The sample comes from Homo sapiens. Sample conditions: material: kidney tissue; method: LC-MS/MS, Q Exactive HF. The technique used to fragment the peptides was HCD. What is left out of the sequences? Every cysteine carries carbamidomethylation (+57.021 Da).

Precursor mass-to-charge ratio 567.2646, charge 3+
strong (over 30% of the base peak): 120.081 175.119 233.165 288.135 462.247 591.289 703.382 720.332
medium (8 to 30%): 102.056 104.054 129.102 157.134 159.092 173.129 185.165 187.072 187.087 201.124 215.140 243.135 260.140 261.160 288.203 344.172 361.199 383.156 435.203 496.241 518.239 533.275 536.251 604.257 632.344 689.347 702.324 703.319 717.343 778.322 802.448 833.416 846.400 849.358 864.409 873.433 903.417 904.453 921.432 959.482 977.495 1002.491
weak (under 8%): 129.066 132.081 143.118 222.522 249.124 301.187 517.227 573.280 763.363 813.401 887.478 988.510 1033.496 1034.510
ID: TWFTMEALEETWR
Certainty: 99%
Chemical formula: C78H110N18O23S | Calculated mass: 1698.7712 Da | Precursor error: +0.5 ppm | Share of listed intensity explained: 56% | Bond coverage: 11 of 12 | Protein: Spectrin alpha chain, non-erythrocytic 1 (SPTAN1, Q13813) | Neutral mass: 1698.772 Da | Stretches of unproven order: T1-W2
Ions assigned: E immonium at 102.056; M immonium at 104.054; F immonium at 120.081; W immonium at 159.092; y1 at 175.119; internal LE-CO at 215.140; internal LE at 243.135; internal FT at 249.124; a2 at 260.140; b2 at 288.135; y2-NH3 at 344.172; y2 at 361.199; b3 at 435.203; y3 at 462.247; b4-H2O at 518.239; b4 at 536.251; y4-H2O at 573.280; y4 at 591.289; y5-H2O at 702.324; y5 at 720.332; b6-H2O at 778.322; y6 at 833.416; b7-H2O at 849.358; y7 at 904.453; y8 at 1033.496